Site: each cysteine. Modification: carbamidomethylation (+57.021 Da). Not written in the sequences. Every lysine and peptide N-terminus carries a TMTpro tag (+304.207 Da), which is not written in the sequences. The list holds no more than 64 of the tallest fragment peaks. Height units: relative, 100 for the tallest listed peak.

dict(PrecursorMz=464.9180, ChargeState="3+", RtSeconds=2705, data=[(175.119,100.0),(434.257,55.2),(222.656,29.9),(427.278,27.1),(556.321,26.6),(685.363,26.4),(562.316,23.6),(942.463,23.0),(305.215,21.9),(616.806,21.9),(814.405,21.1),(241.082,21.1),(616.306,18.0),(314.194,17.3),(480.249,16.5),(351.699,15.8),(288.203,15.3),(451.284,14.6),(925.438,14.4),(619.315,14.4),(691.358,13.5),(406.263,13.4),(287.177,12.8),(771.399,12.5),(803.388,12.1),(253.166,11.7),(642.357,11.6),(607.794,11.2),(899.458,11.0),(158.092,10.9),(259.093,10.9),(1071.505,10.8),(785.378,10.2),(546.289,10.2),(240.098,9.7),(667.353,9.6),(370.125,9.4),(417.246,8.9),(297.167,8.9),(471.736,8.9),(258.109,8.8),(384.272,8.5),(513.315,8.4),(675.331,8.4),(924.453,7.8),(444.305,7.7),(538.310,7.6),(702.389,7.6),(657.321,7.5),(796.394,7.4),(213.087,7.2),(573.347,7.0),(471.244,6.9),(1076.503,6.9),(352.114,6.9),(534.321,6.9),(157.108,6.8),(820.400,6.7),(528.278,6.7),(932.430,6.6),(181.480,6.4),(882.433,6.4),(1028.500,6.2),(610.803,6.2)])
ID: EQEEELRR (prob. 85%); another sequence or form (prob. 15%)
PTMs: only the fixed ones
Molecular formula: C51[13C]7H98N16[15N]2O21
Theoretical neutral mass: 1391.7329 Da
Precursor error: -0.6 ppm
Intensity explained: 62%
Bond coverage: 6 of 7
Peak identities:
m/z 175.119: y1
m/z 434.257: b1
m/z 222.656: y3^2
m/z 427.278: y3-NH3
m/z 556.321: y4-NH3
m/z 685.363: y5-NH3
m/z 562.316: b2
m/z 942.463: y7-NH3
m/z 305.215: whole tag
m/z 814.405: y6-NH3
m/z 241.082: internal-EE-H2O
m/z 314.194: y2-NH3
m/z 480.249: y7^2
m/z 351.699: y5^2
m/z 691.358: b3
m/z 406.263: a1
m/z 287.177: y4^2
m/z 158.092: y1-NH3
m/z 259.093: internal-EE
m/z 240.098: internal-QE-H2O
m/z 471.736: y7-NH3^2
m/z 258.109: internal-QE
m/z 444.305: y3
m/z 702.389: y5
m/z 573.347: y4
m/z 471.244: y7-H2O^2
m/z 534.321: a2
m/z 157.108: y1-H2O
m/z 820.400: b4
m/z 528.278: internal-EELR

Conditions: The study covers Homo sapiens and Mus musculus. Experimental condition: run type: fraction series; material: hippocampus; tmt channels: wild type and Crbn knockout mice (4 each); fraction: 14. Proteolysis: trypsin. Instrument and fragmentation method: Orbitrap Eclipse, HCD.